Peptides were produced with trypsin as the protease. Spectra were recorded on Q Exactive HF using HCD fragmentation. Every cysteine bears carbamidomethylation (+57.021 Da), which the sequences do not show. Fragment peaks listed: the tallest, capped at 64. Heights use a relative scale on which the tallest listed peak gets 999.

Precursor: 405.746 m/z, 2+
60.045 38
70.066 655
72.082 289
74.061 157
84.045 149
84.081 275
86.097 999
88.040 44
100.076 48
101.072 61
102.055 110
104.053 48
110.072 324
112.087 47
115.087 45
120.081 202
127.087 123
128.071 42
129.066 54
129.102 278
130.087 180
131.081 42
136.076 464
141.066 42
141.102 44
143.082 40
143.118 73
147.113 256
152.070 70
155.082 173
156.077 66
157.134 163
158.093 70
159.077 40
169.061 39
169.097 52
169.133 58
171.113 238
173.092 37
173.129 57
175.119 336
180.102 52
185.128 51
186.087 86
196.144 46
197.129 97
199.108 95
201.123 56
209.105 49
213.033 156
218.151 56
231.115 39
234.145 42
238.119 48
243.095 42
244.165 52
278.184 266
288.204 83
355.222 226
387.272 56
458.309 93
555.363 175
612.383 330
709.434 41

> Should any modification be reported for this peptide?
Negative.

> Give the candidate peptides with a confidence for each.
TPGPAVIR 99%

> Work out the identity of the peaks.
ion	m/z
imm. L/I	86.097
imm. P	70.066
y1	175.119
y6	612.383
imm. V	72.082
y5++	278.184
a2	171.113
y7++	355.222
y5	555.363
internal PG	155.082
a1	74.061
internal PG-CO	127.087
b2	199.108
y4	458.309
y2	288.204
y1-NH3	158.093
y3	387.272
internal PA	169.097
b3-H2O	238.119
imm. R-NH3	112.087
internal PA-CO	141.102
y7	709.434

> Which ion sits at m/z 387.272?
m/z 387.272 is y3: the last 3 residues (VIR), charge 1+.